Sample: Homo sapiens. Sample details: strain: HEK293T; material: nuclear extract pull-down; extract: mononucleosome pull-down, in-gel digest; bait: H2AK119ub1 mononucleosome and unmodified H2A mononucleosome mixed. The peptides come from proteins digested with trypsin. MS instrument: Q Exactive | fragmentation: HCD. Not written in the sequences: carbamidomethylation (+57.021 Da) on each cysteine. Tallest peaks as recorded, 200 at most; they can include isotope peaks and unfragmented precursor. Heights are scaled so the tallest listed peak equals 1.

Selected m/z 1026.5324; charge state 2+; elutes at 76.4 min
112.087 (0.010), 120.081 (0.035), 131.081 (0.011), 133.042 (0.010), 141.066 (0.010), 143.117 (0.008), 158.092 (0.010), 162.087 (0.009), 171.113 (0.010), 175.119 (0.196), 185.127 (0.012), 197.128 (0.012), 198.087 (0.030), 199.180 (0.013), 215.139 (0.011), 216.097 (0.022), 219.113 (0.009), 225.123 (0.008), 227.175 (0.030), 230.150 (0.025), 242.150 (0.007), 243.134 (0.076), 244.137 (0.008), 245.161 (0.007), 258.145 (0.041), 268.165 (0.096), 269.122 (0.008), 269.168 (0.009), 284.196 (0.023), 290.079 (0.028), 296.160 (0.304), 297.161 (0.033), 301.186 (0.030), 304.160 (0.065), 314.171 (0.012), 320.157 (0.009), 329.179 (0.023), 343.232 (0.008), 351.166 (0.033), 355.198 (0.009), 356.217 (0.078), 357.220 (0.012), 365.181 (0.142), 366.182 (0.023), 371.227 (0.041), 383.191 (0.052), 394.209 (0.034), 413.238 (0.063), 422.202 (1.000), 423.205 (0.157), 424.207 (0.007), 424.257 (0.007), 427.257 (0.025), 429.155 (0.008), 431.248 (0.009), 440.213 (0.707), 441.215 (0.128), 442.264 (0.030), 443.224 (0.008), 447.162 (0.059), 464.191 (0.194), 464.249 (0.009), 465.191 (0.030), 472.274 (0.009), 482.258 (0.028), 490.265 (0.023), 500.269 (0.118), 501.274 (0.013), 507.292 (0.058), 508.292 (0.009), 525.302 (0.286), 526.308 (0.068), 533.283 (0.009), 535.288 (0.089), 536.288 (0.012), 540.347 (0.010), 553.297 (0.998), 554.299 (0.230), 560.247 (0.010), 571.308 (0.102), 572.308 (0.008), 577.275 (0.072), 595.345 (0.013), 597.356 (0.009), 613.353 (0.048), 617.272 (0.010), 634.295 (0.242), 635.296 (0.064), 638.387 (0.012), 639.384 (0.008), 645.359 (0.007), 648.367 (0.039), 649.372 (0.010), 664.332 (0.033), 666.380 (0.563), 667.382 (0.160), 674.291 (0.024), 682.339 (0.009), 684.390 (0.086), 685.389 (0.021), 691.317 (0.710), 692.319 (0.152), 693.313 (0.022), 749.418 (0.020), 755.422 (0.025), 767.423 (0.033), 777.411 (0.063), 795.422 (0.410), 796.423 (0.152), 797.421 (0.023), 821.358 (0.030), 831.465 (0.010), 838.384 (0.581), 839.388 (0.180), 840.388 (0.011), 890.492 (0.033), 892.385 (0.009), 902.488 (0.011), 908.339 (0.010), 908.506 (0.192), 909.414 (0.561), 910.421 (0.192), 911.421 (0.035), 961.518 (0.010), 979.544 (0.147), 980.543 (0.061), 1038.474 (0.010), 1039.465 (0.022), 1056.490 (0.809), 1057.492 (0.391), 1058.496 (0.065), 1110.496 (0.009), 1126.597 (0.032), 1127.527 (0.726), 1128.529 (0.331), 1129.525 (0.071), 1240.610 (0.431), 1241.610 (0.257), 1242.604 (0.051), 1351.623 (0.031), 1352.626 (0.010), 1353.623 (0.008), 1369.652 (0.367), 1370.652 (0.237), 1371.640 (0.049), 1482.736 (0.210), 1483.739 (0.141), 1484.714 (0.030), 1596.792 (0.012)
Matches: {"QLASGLLELAFAFGGLCER": "confident, 99%"}
Modified residues: only the fixed ones
Formula: C92H146N24O27S
Monoisotopic mass: 2051.0510 Da
Precursor mass error: -0.4 ppm
Matched intensity: 79%
Bonds covered: 14 of 18
Neutral mass: 2051.050 Da
Order taken from the database: Q1-L2, A3-L6
Ion assignments: [(112.087, "imm(R-NH3)"), (120.081, "imm(F)"), (133.042, "imm(C(cam))"), (143.117, "internal GL-CO"), (158.092, "y_1-NH3"), (171.113, "internal GL"), (175.119, "y_1"), (185.127, "internal LA"), (198.087, "internal ASG-H2O"), (199.180, "internal LL-CO"), (215.139, "internal LE-CO"), (216.097, "internal ASG"), (219.113, "internal AF"), (225.123, "b_2-NH3"), (227.175, "internal LL"), (242.150, "b_2"), (243.134, "internal LE"), (244.137, "internal LE iso1"), (258.145, "internal SGL"), (284.196, "internal GLL"), (290.079, "internal CE"), (296.160, "b_3-NH3"), (297.161, "b_3-NH3 iso1"), (304.160, "y_2"), (314.171, "internal ELA"), (329.179, "internal LASG"), (356.217, "internal LLE"), (357.220, "internal LLE iso1"), (366.182, "internal FAF"), (371.227, "internal SGLL"), (383.191, "b_4-NH3"), (413.238, "internal GLLE"), (427.257, "internal LELA"), (440.213, "b_5-NH3"), (441.215, "b_5-NH3 iso1"), (447.162, "y_3-NH3"), (464.191, "y_3"), (465.191, "y_3 iso1"), (553.297, "b_6-NH3"), (554.299, "b_6-NH3 iso1"), (560.247, "y_4-NH3"), (577.275, "y_4"), (617.272, "y_5-NH3"), (634.295, "y_5"), (635.296, "y_5 iso1"), (666.380, "b_7-NH3"), (667.382, "b_7-NH3 iso1"), (674.291, "y_6-NH3"), (691.317, "y_6"), (692.319, "y_6 iso1"), (795.422, "b_8-NH3"), (796.423, "b_8-NH3 iso1"), (797.421, "b_8-NH3 iso2"), (821.358, "y_7-NH3"), (838.384, "y_7"), (839.388, "y_7 iso1"), (840.388, "y_7 iso2"), (908.506, "b_9-NH3"), (909.414, "y_8"), (910.421, "y_8 iso1"), (911.421, "y_8 iso2"), (979.544, "b_10-NH3"), (980.543, "b_10-NH3 iso1"), (1038.474, "y_9-H2O"), (1039.465, "y_9-NH3"), (1056.490, "y_9"), (1057.492, "y_9 iso1"), (1058.496, "y_9 iso2"), (1110.496, "y_10-NH3"), (1127.527, "y_10"), (1128.529, "y_10 iso1"), (1129.525, "y_10 iso2"), (1240.610, "y_11"), (1241.610, "y_11 iso1"), (1242.604, "y_11 iso2"), (1369.652, "y_12"), (1370.652, "y_12 iso1"), (1482.736, "y_13"), (1483.739, "y_13 iso1")]